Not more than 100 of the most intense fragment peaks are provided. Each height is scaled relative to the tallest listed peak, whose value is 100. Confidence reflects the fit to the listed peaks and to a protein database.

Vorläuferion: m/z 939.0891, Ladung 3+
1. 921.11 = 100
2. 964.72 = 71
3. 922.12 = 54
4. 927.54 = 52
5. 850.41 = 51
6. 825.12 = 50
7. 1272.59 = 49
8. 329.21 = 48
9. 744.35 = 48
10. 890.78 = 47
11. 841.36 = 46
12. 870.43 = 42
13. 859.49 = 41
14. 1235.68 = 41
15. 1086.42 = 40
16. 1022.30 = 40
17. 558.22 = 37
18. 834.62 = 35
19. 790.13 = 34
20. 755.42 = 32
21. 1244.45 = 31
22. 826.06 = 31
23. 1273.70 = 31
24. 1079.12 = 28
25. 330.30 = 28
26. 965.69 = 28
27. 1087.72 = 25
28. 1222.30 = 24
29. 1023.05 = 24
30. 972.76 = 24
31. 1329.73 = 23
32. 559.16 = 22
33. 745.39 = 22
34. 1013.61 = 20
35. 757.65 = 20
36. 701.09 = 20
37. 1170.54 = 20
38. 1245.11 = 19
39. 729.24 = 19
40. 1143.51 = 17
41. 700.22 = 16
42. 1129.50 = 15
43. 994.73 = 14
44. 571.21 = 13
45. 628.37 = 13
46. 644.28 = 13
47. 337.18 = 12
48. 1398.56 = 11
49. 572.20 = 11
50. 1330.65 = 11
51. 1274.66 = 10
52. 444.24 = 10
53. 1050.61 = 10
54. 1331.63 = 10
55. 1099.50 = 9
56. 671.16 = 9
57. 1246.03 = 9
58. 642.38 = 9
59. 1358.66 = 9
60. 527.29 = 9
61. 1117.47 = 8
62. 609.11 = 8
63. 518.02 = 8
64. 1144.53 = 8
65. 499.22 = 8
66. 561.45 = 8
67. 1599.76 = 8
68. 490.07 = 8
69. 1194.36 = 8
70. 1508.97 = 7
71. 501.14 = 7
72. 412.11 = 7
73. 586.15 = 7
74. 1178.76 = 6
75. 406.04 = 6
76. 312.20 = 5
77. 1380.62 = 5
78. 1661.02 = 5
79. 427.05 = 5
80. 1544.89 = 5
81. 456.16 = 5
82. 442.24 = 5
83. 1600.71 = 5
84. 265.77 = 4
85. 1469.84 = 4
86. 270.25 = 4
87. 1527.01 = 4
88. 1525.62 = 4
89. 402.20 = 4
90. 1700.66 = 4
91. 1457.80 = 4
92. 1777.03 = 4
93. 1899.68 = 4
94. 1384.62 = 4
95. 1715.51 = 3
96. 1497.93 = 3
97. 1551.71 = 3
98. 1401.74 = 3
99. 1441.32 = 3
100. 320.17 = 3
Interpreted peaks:
329.21,y3 +GPR
444.24,y4 +D
558.22,y5 +N
337.18,y6²⁺ +D
744.35,y7 +A
859.49,y8 +D
1086.42,y10 +NI
1272.59,y11 +E[+57.0215]
1329.73,y12 +G
1457.80,y13 +K
729.24,y13²⁺
850.41,y15²⁺ +EI
964.72,y18²⁺ +GNG
1022.30,y19²⁺ +D
1178.76,y22²⁺ +EAI
1222.30,y23²⁺ +S
1358.66,b13
1129.50,b21²⁺
1244.45,b23²⁺ +ND
312.20,y3-NH3
442.24,b4-H2O
571.21,b5-H2O
642.38,b6-H2O
755.42,b7-H2O
1099.50,b11-NH3
841.36,y8-H2O or y15-H2O²⁺
745.39,y7 M+1
1273.70,y11 M+1
1330.65,y12 M+1
Candidate sequences:
  EDKSEAIDGNGEIKGE[+57.0215]NIDADNDGPR	0.35
  EDKSEAIDGNGEIK[+57.0215]GENIDADNDGPR	0.25
  EDKSEAIDGNGE[+57.0215]IKGENIDADNDGPR	0.10
  none of these	0.30
The site of the modification is ambiguous.

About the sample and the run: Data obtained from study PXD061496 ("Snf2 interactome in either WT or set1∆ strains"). Organism(s): Saccharomyces cerevisiae. Recorded for this sample: material: Snf2-GFP affinity purification; extract: GFP nanobody pull-down, in-gel trypsin digest. Proteins were cut into peptides with trypsin. Instrument | Orbitrap Fusion. Fragment tolerance: 0.5 m/z.